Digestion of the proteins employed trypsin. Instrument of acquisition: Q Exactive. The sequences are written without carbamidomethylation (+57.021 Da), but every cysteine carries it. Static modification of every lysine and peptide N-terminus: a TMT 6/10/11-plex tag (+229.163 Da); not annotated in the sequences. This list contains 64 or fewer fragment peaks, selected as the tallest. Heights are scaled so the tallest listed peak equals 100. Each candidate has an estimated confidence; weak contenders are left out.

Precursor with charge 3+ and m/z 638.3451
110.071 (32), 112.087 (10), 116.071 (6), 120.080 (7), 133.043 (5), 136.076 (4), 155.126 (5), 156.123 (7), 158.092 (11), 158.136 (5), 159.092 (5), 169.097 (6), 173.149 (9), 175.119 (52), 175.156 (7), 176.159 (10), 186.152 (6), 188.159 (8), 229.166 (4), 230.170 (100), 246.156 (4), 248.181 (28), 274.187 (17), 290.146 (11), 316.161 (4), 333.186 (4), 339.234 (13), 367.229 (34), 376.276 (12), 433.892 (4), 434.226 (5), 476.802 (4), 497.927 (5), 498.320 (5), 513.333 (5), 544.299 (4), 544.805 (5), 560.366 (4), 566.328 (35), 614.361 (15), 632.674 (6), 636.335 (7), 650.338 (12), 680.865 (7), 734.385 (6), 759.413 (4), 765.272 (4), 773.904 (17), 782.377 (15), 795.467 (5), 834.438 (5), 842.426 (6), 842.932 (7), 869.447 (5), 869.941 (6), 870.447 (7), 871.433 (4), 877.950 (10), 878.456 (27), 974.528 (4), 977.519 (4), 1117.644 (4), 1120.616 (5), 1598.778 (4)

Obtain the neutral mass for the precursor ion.
Take the m/z, subtract 1.00728, multiply what remains by 3, and you get 1912.013 Da.

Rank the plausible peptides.
HWNDCKPALSAR
Confidence: high, 99%
Other possibilities: nothing close

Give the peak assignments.
  175.12 y1
  246.16 y2
  333.19 y3
  614.36 y6
  566.33 y8 2+
  680.87 y10 2+
  773.90 y11 2+
  367.23 b1
  782.38 b4
  650.34 b6 2+
  734.39 b8 2+
  834.44 b10 2+
  158.09 y1-NH3
  316.16 y3-NH3
  339.23 a1
  632.67 parent-NH3 3+
  110.07 H immonium
  112.09 R-NH3 immonium
  133.04 C(cam) immonium
  159.09 W immonium
  230.17 tag ion

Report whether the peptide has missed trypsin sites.
None.

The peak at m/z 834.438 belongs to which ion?
The ion observed at m/z 834.438 is b10 2+. It represents the first 10 residues (HWNDCKPALS), charge 2+.

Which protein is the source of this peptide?
Histidine-rich glycoprotein (FETUB, A0A8C0NY37), residues 255 to 266; number of other genes with the same peptide: 2.

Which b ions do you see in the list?
b1, b4, b6, b8 and b10.